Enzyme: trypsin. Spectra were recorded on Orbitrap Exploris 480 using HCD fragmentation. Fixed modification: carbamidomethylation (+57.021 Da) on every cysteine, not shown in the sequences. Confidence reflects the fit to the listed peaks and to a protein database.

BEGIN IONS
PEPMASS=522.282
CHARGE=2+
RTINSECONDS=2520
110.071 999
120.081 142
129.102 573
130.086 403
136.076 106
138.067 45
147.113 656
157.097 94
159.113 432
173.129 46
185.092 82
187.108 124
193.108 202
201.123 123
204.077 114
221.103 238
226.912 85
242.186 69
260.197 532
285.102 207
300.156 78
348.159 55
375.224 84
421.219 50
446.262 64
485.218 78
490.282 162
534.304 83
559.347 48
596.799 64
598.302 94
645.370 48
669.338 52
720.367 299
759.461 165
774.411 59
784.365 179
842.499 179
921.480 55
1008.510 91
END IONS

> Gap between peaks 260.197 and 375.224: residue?
Taking the difference yields 115.027, in agreement with aspartate (D), residue mass 115.027.

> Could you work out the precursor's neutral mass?
The value is 1042.549 Da, the product of (m/z − 1.00728) and 2.

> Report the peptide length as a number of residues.
Number of residues: 9.

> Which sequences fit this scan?
HM(ox)SLLADLK
Probability: 0.99

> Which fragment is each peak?
immonium H (110.071) | y1-H2O (129.102) | y1-NH3 (130.086) | y1 (147.113) | int(SL-CO) (173.129) | int(SL) (201.123) | b2-CH4SO (221.103) | y2-H2O (242.186) | y2 (260.197) | b2 (285.102) | int(LAD) (300.156) | int(M(ox)SL) (348.159) | y3 (375.224) | b4-CH4SO (421.219) | y4 (446.262) | b4 (485.218) | precursor-CH4SO(2+) (490.282) | b5-CH4SO (534.304) | y5 (559.347) | b5 (598.302) | b6 (669.338) | b7-CH4SO (720.367) | y7 (759.461) | b7 (784.365) | y8-CH4SO (842.499)

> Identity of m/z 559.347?
The signal at m/z 559.347 corresponds to y5, namely the last 5 residues (LADLK), charge 1+.

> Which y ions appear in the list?
y1, y2, y3, y4, y5 and y7.

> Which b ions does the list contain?
b2, b4, b5, b6 and b7.

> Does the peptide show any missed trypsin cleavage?
There are none.